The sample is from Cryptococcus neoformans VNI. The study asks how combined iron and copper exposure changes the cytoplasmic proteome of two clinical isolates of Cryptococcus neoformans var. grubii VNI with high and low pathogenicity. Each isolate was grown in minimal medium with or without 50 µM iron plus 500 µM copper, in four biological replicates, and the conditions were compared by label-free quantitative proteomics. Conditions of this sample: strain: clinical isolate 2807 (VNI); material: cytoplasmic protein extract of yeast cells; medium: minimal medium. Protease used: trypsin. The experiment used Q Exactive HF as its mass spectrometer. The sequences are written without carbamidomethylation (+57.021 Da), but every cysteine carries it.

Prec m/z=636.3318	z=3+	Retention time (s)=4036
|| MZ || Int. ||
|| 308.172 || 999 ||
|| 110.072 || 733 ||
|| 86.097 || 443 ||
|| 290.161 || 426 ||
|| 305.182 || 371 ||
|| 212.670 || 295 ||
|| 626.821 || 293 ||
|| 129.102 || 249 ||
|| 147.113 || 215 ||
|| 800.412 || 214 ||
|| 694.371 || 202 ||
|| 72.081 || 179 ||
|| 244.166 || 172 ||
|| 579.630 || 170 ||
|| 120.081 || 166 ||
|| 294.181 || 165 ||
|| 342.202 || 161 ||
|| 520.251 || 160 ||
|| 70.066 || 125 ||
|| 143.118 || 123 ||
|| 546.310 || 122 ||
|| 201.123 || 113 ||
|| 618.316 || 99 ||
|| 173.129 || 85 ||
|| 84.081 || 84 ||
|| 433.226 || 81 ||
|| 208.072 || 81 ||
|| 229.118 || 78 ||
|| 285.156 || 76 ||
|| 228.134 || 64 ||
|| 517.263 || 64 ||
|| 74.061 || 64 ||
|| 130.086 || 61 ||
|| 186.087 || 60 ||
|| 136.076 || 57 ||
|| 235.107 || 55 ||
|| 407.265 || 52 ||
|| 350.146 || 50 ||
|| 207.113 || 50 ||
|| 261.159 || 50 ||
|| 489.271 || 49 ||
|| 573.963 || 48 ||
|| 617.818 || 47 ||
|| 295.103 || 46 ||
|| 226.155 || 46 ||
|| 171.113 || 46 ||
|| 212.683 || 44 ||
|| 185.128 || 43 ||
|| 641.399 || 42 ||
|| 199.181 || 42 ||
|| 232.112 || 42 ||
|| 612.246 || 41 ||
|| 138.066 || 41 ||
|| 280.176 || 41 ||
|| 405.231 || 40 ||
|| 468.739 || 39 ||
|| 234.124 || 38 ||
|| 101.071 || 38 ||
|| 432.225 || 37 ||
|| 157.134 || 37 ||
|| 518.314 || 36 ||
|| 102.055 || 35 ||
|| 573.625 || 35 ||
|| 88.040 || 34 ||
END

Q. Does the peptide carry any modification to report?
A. No reportable modification.

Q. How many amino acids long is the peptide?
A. A total of 17 residues.

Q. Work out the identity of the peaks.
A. 308.172 b3 | 110.072 imm(H) | 86.097 imm(L/I) | 290.161 b3-H2O | 305.182 y3 | 129.102 y1-H2O | 147.113 y1 | 800.412 y14++ | 694.371 y12++ | 579.630 y15+++ | 120.081 imm(F) | 520.251 b5 | 70.066 imm(P) | 143.118 a2 | 84.081 imm(K-NH3) | 517.263 y5 | 74.061 y1++ | 130.086 y1-NH3 | 136.076 imm(Y) | 350.146 int. HPD | 261.159 int. LF | 171.113 b2 | 280.176 a3 | 468.739 b8++ | 88.040 imm(D)

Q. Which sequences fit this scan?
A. GIHPDPYRPPLFPDGTK
Certainty: very high, 99%